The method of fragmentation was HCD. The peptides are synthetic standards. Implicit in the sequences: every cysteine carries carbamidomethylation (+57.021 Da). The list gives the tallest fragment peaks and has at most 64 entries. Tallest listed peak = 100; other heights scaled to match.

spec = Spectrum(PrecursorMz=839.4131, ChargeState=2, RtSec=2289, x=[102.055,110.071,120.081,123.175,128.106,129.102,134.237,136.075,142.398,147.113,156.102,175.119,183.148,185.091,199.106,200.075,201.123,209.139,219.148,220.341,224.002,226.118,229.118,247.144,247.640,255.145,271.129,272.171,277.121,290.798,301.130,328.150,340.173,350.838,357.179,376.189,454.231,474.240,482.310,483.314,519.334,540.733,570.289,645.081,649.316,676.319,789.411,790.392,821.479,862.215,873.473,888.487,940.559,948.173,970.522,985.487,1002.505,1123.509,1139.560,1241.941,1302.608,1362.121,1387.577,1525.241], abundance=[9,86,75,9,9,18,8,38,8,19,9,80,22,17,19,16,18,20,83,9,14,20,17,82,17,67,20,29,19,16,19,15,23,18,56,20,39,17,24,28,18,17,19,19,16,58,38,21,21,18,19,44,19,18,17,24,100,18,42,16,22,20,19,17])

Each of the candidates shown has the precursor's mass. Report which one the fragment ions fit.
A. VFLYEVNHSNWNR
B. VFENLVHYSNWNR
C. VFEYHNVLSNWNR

Which one? C, VFEYHNVLSNWNR. Matched ions (b and y): 4 for A, 6 for B and 9 for C.

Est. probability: 0.99
Annotated peaks:
y1 +R 175.119
y6 789.411
y9 +HNV 1139.560
y9++ 570.289
y10 +Y 1302.608
b2 +VF 247.144
b3 +E 376.189
b5 +YH 676.319
b8 +NVL 1002.505
b8-NH3 985.487
a2 219.148
internal LS 201.123
internal FE 277.121
internal YH 301.130
Imm-E 102.055
Imm-H 110.071
Imm-F 120.081
Imm-Y 136.075